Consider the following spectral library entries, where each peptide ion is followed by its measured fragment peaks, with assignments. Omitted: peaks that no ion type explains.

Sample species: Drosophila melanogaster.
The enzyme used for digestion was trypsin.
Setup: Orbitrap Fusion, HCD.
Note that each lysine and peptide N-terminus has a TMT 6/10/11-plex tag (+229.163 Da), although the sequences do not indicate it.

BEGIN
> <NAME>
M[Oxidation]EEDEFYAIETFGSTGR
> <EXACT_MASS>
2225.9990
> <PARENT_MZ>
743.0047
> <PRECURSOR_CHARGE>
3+
mass/charge,intensity [%],Ion
120.081,53.9,imm(F)
136.075,100.0,imm(Y)
158.092,6.0,y1-NH3
175.119,13.1,y1
230.170,27.2,intact tag
232.140,6.3,y2
243.133,5.9,int IE
245.076,5.8,int ED
333.187,6.5,y3
420.219,12.0,y4
460.214,6.2,y5-NH3
477.240,42.4,y5
506.247,6.0,b2
624.308,36.3,y6
635.289,9.6,b3
686.318,23.6,b4-CH4SO
725.356,49.9,y7
750.316,22.4,b4
815.360,34.2,b5-CH4SO
836.388,15.3,y8-H2O
851.363,7.2,a5
854.398,52.3,y8
879.358,95.7,b5
962.428,31.6,b6-CH4SO
967.482,28.0,y9
998.431,12.6,a6
1026.426,93.1,b6
1038.519,24.1,y10
1125.491,14.6,b7-CH4SO
1189.488,13.0,b7
1196.527,14.2,b8-CH4SO
1260.526,16.3,b8
END
Confidence: 0.99